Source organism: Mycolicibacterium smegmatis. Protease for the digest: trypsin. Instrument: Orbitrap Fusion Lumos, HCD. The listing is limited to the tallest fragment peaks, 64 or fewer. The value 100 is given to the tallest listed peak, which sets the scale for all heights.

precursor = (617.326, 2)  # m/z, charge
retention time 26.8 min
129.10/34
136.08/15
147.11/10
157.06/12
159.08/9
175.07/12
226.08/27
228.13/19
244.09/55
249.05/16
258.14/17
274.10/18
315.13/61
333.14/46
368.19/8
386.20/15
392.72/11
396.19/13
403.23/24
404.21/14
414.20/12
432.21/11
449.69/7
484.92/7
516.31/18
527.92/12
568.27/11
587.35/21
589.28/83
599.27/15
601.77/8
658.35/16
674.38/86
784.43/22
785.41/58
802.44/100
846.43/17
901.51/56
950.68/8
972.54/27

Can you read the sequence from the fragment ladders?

Precursor neutral mass is 1232.637 Da (m/z 617.326, charge state 2+).

From a start of water plus a proton (19.018), the y ions read from the C-terminal end:
y1 147.11: +128.09 = K
y ion 403.23: +256.12 = perhaps Q + Q
y ion 516.31: +113.08 = L/I
y ion 587.35: +71.04 = A
y ion 674.38: +87.03 = S
y ion 802.44: +128.06 = Q
y ion 901.51: +99.07 = V
y ion 972.54: +71.03 = A
MH+ - last y ion: 261.10 = maybe F + N; order not shown

The b series goes from the N-terminus, and its starting value is a proton (1.007):
b2 175.07: +174.06 = perhaps S + S
b4 333.14: +158.07 = maybe A + S, or G + T; order not shown
b5 432.21: +99.07 = V

From b 175.07, y 972.54 and the neutral mass: 87.04 = S

Partial sequence: <gap 174.06>SAVQSAL<gap 256.12>K. I and L are not distinguished.

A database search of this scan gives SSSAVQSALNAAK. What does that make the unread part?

174.06 Da is SS, whose residues add up to 174.064.
256.12 Da is NAA, whose residues add up to 256.117.
Calculated mass 1232.636 Da; observed 1232.637 Da.

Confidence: 0.99
Marked peaks: 802.44 [y8], 674.38 [y7], 315.13 [b4-H2O], 785.41 [y8-NH3], 901.51 [y9], 244.09 [b3-H2O], 333.14 [b4], 129.10 [y1-H2O], 972.54 [y10], 403.23 [y4], 784.43 [y8-H2O], 587.35 [y6], 228.13 [internal-VQ], 516.31 [y5], 258.14 [internal-SAV], 386.20 [y4-NH3], 404.21 [a5], 414.20 [b5-H2O], 157.06 [b2-H2O], 175.07 [b2], 392.72 [y8-H2O²⁺], 432.21 [b5], 147.11 [y1], 159.08 [internal-SA]